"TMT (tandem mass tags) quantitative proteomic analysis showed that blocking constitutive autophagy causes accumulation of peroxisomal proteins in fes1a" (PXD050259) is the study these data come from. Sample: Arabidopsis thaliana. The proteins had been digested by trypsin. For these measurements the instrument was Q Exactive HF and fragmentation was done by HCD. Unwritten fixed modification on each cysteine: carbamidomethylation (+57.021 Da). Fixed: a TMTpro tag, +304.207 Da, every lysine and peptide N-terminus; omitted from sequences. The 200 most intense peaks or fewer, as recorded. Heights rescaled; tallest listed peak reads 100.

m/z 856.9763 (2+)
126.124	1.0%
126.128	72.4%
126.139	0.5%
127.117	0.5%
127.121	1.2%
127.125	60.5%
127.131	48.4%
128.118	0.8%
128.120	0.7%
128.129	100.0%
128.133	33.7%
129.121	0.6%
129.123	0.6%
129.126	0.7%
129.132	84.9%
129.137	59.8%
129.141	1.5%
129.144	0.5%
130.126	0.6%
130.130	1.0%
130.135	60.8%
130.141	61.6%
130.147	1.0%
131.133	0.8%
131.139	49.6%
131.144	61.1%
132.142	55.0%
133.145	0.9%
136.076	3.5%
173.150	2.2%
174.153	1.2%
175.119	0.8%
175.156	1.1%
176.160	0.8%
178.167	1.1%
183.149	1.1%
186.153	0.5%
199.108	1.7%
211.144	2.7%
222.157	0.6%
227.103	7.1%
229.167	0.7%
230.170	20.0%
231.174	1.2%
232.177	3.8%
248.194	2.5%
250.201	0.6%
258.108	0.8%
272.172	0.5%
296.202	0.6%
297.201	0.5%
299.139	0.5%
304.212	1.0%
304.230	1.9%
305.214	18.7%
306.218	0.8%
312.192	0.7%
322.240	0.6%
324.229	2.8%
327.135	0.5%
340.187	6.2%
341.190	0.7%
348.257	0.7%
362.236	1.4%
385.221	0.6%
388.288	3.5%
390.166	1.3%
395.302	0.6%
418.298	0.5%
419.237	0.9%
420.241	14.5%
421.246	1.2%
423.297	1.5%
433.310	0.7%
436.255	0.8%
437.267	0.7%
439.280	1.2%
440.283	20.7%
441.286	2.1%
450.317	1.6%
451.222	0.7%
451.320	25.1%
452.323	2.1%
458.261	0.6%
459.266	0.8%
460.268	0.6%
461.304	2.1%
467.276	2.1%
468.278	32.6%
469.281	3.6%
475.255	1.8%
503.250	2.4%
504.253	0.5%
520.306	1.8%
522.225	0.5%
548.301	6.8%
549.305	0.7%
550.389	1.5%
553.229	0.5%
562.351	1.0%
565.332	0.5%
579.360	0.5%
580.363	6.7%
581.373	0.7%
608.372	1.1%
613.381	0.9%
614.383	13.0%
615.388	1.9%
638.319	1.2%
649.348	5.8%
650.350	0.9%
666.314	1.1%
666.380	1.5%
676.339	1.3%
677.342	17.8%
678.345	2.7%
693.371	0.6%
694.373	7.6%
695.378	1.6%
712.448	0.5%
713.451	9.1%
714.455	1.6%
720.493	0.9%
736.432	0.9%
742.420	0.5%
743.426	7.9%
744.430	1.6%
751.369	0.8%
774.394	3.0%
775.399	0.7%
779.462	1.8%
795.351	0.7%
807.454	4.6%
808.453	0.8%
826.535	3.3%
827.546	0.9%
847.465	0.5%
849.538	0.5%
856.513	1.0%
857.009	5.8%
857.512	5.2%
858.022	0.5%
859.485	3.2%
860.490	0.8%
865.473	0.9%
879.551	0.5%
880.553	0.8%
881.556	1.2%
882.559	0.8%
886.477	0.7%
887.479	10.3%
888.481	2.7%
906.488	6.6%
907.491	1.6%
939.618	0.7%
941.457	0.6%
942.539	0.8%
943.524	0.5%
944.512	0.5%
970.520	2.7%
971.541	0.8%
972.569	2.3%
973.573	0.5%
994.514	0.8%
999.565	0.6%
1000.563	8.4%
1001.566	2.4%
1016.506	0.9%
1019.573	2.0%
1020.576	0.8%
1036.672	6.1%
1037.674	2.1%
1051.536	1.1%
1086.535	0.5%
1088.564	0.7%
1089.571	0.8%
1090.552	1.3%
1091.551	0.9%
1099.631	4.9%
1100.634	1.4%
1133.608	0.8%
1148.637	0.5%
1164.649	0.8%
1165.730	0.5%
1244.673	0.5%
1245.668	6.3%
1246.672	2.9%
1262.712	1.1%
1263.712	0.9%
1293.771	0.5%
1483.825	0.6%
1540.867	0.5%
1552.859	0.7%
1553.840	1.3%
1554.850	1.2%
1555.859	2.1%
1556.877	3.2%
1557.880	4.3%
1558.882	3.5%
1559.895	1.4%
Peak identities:
126.124 reporter
126.128 reporter
127.121 reporter
127.125 reporter
127.131 reporter
128.129 reporter
128.133 reporter
129.126 reporter
129.132 reporter
129.137 reporter
129.141 reporter
129.144 reporter
130.130 reporter
130.135 reporter
130.141 reporter
130.147 reporter
131.133 reporter
131.139 reporter
131.144 reporter
132.142 reporter
133.145 reporter
136.076 imm Y
305.214 intact tag
306.218 intact tag isotope
340.187 int(PEI)
341.190 int(PEI) isotope
433.310 y1-18
440.283 a1
441.286 a1 isotope
451.320 y1
452.323 y1 isotope
468.278 b1
469.281 b1 isotope
503.250 int(PEIY)
504.253 int(PEIY) isotope
562.351 y2-18
565.332 b2
580.363 y2
666.314 int(PEIYY)
666.380 a3
694.373 b3
695.378 b3 isotope
743.426 y3
744.430 y3 isotope
779.462 a4
795.351 int(PEIYYE)
807.454 b4
808.453 b4 isotope
888.481 y4-18
906.488 y4
907.491 y4 isotope
970.520 b5
1019.573 y5
1020.576 y5 isotope
1245.668 y7
1246.672 y7 isotope
What it could be:
  YPEIYYEK, 99%
Chemical formula: C70[13C]14H123N11[15N]4O22; Mass error: +3.6 ppm; Share of listed intensity explained: 77%; Cleavages seen: 7 of 7; Source protein: Isocitrate dehydrogenase [NAD] catalytic subunit 6, mitochondrial (IDH6, Q8LG77); Residues: 234-241; Protein's organism: Arabidopsis thaliana; Observed mass: 1711.938 Da
Probable co-eluting peptide: DQEPLIVYK, 2+, precursor 857.01. Ions: b2 548.301, y2 614.383, b3 677.342, y3 713.451, b4 774.394, y4 826.535, b5 887.479, y5 939.618, b6 1000.563, y6 1036.672, b7 1099.631, y8 1293.771